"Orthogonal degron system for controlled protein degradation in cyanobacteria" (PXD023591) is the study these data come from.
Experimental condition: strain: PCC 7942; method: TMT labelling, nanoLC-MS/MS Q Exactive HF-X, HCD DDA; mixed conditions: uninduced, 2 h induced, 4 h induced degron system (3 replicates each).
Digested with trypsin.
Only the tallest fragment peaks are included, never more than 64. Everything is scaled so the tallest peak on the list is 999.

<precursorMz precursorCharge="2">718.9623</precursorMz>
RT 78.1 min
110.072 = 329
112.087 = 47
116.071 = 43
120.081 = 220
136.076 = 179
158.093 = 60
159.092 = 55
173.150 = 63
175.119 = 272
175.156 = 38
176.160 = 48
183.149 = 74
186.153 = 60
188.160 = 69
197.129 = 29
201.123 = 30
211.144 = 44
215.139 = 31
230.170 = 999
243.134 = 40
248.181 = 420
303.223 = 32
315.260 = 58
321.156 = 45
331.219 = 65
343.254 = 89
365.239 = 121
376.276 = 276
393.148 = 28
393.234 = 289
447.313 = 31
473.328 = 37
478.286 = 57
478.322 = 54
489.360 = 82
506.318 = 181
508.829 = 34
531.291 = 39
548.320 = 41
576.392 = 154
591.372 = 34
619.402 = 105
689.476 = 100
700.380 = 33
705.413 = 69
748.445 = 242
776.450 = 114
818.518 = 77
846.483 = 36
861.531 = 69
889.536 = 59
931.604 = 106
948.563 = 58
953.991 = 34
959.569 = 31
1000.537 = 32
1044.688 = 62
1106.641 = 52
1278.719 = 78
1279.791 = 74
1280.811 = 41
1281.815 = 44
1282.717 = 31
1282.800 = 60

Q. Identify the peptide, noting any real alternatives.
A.
1. (+229.16)-YILEISLK(+229.16) - very high

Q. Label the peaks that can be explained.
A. 136.076 is imm Y | 230.170 is whole tag | 365.239 is a1 | 376.276 is y1 | 393.234 is b1 | 478.322 is a2 | 489.360 is y2 | 506.318 is b2 | 576.392 is y3 | 619.402 is b3 | 689.476 is y4 | 748.445 is b4 | 818.518 is y5 | 861.531 is b5 | 931.604 is y6 | 948.563 is b6 | 1044.688 is y7

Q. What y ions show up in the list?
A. y1, y2, y3, y4, y5, y6 and y7.

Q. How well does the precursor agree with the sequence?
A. The error is +3.1 ppm relative to the theoretical m/z of 718.9601.

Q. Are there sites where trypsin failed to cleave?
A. Zero.

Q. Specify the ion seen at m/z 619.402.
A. The annotation at m/z 619.402 is b3, which stands for the first 3 residues (YIL), charge 1+.